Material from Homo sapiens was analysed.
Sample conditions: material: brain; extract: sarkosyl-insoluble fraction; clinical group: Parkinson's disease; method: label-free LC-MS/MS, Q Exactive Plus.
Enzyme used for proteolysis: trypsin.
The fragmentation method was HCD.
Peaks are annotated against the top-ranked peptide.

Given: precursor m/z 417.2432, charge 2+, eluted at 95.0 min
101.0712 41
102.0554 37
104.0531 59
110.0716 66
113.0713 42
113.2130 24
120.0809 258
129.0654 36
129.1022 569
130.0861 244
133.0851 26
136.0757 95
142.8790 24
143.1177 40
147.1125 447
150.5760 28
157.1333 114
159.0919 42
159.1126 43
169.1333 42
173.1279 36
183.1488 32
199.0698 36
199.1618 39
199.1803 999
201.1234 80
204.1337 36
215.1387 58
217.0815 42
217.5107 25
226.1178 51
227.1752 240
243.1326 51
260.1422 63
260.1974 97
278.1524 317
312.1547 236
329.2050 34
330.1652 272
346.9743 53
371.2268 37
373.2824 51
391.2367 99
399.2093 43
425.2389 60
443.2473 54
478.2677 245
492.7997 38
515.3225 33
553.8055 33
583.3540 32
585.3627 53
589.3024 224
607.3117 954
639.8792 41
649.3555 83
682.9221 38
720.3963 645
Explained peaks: imm(E) = 102.0554, imm(M) = 104.0531, y1-H2O = 129.1022, y1-NH3 = 130.0861, y1 = 147.1125, internal SL-CO = 173.1279, internal ES-H2O = 199.0698, a2 = 199.1803, internal SL = 201.1234, internal LE-CO = 215.1387, internal ES = 217.0815, b2 = 227.1752, internal LE = 243.1326, y2-H2O = 260.1422, y2 = 278.1524, internal LES-H2O = 312.1547, internal LES = 330.1652, y3 = 391.2367, b4-H2O = 425.2389, b4 = 443.2473, y4 = 478.2677, y5-H2O = 589.3024, y5 = 607.3117, y6 = 720.3963
Interpretation: LLESLMK - 99%
PTMs: none
Molecular formula: C37H68N8O11S
Theoretical neutral mass: 832.4728 Da
Mass error: -1.2 ppm
Intensity explained: 77%
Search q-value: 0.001
Protein's organism: Homo sapiens
Precursor neutral mass: 832.472 Da
Order not fixed by the main ion series: none